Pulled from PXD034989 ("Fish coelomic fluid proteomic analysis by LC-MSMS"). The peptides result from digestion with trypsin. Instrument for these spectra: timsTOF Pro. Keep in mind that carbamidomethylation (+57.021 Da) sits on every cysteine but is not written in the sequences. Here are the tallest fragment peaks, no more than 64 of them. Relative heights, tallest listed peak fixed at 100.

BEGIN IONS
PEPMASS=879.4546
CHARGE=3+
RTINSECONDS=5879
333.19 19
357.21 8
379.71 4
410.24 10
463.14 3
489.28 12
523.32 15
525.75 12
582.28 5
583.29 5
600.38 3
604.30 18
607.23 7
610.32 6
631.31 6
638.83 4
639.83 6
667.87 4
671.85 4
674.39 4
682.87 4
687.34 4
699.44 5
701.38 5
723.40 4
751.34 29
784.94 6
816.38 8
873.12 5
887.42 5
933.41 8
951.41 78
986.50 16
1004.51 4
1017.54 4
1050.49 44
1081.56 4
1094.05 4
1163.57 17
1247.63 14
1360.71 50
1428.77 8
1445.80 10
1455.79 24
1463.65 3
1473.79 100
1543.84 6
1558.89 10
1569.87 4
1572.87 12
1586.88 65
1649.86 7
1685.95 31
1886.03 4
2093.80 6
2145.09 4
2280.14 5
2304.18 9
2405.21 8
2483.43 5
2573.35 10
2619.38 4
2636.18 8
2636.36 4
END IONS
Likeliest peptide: DKLPTFGDIPYLLLVAEM[Oxidation]DGVTGR 99%
PTMs: oxidation on M18; Elemental formula: C119H190N28O37S; Monoisotopic mass: 2635.3567 Da; Precursor mass error: -5.6 ppm; Explained intensity: 78%; Bonds covered: 12 of 23; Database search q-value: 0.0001; Order taken from the database: D1-L3, P4-I9, P10-Y11, A16-E17, G20-V21, G23-R24
Assigned peaks: y3 at 333.19, b3 at 357.21, int(AEM[Oxidation]D) at 463.14, y5 at 489.28, y10++ at 525.75, y11++ at 582.28, int(PYLLL) at 600.38, y6 at 604.30, int(PTFGDI) at 631.31, y12++ at 638.83, b12-H2O++ at 671.85, y7-CH4SO at 687.34, int(PYLLLV) at 699.44, y7 at 751.34, b14-H2O++ at 784.94, y8-CH4SO at 816.38, y9-CH4SO at 887.42, y9-H2O at 933.41, y9 at 951.41, y10 at 1050.49, b20-H2O++ at 1094.05, y11 at 1163.57, b11 at 1247.63, b12 at 1360.71, a13 at 1445.80, b13-H2O at 1455.79, b13 at 1473.79, a14 at 1558.89, b14 at 1586.88, y15 at 1649.86, b15 at 1685.95, b17 at 1886.03, y21 at 2280.14, b21 at 2304.18, b22 at 2405.21, precursor at 2636.36